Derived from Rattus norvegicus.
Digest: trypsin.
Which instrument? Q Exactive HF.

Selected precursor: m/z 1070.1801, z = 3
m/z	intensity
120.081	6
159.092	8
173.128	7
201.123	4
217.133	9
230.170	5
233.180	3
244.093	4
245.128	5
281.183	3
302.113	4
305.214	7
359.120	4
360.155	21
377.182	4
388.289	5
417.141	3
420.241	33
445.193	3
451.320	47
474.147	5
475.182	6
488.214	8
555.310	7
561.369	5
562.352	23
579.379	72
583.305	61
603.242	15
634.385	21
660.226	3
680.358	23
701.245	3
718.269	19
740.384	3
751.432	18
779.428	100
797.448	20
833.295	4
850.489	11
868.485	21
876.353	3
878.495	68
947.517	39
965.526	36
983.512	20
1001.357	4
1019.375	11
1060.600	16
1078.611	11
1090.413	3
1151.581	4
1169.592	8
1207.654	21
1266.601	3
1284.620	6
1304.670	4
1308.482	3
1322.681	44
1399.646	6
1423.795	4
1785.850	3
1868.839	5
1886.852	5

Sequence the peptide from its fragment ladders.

The 3+ precursor ion, m/z 1070.1801, has neutral mass 3207.518 Da.

y ions read from the C-terminal end; the starting point is water plus a proton (19.018):
y1 451.320: +432.302 = K(+304.21)
y2 579.379: +128.059 = Q
y? 797.448: +218.069 = a mass that would fit A + M(+15.99), or M + S
y? 868.485: +71.037 = A
y? 983.512: +115.027 = D
y? 1169.592: +186.080 = W
y? 1284.620: +115.028 = D
y? 1399.646: +115.026 = D
y? 1886.852: +487.206 = a stretch of undetermined residues
From the final y ion to the full peptide (MH+): 1321.67 = a stretch of undetermined residues

b ladder, starting at 1.007 for a proton, read from the N-terminus:
b1 420.241: +419.234 = D with the terminal +304.21
b2 583.305: +163.064 = Y
b3 680.358: +97.053 = P
b4 779.428: +99.070 = V
b5 878.495: +99.067 = V
b6 965.526: +87.031 = S
b7 1078.611: +113.085 = L/I
b8 1207.654: +129.043 = E
b9 1322.681: +115.027 = D

These singly charged ions give only part of the sequence: [+304.2071]-DYPVVSLED[487.206]DDWDA[218.069]QK[+304.2071]. Read L as L or I.

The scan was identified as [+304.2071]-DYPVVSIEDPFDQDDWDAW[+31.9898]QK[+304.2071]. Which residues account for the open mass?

The gap of 487.206 is PFDQ, calculated 487.207.
The gap of 218.069 is W[+31.9898], calculated 218.069.
Whole peptide: calculated 3207.517 Da, measured 3207.518.

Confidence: 90%
Assignments: 451.320 [y1+], 579.379 [y2+], 797.448 [y3+], 868.485 [y4+], 983.512 [y5+], 1169.592 [y6+], 1284.620 [y7+], 1399.646 [y8+], 1886.852 [y12+], 420.241 [b1+], 583.305 [b2+], 680.358 [b3+], 779.428 [b4+], 878.495 [b5+], 965.526 [b6+], 1078.611 [b7+], 1207.654 [b8+], 1322.681 [b9+], 561.369 [y2-H2O+], 562.352 [y2-NH3+], 1151.581 [y6-H2O+], 1266.601 [y7-H2O+], 1868.839 [y12-H2O+], 947.517 [b6-H2O+], 1060.600 [b7-H2O+], 1304.670 [b9-H2O+], 555.310 [a2+], 751.432 [a4+], 173.128 [internal-SI-CO], 201.123 [internal-SI], 217.133 [internal-PF-CO], 244.093 [internal-DQ], 245.128 [internal-PF], 302.113 [internal-DW], 359.120 [internal-DQD], 360.155 [internal-DPF], 417.141 [internal-DDW], 445.193 [internal-SIED], 474.147 [internal-DQDD], 475.182 [internal-DPFD], 488.214 [internal-PFDQ], 603.242 [internal-PFDQD], 718.269 [internal-PFDQDD], 120.081 [immonium F], 159.092 [immonium W], 305.214 [cleaved tag]